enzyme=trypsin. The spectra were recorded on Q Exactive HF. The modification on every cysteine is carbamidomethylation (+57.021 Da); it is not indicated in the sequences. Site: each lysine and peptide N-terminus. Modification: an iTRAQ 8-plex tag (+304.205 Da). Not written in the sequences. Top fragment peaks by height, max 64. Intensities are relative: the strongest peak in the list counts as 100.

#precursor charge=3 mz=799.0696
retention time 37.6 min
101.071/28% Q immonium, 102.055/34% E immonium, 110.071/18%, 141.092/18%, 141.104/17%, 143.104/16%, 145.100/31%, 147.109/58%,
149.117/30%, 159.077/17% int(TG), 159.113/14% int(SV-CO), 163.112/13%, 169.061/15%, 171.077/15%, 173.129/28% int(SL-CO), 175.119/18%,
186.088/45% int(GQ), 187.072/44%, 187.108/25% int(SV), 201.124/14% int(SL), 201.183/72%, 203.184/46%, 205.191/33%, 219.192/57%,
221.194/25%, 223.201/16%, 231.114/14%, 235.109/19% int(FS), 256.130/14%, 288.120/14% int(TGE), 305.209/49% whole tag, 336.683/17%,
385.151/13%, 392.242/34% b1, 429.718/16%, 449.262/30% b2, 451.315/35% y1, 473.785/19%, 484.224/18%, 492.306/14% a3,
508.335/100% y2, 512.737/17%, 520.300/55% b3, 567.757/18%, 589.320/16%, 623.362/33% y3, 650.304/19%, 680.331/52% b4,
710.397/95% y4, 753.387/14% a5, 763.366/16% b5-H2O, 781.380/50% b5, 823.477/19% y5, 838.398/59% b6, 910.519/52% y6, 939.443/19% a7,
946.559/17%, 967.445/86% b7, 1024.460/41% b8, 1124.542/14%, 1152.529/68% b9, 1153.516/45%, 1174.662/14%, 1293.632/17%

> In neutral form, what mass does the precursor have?
By the relation M = (m/z − 1.00728) × 3, M is 2394.187 Da.

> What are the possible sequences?
SGACTGEGQFSVSLSN(+0.98)GK
Conf.: confident
Close rivals: n/a

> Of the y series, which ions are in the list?
y1, y2, y3, y4, y5 and y6.

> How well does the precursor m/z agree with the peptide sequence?
Using the theoretical m/z of 799.0722, one obtains an error of -3.2 ppm.

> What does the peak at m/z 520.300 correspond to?
m/z 520.300 corresponds to b3, i.e. the first 3 residues (SGA), charge 1+.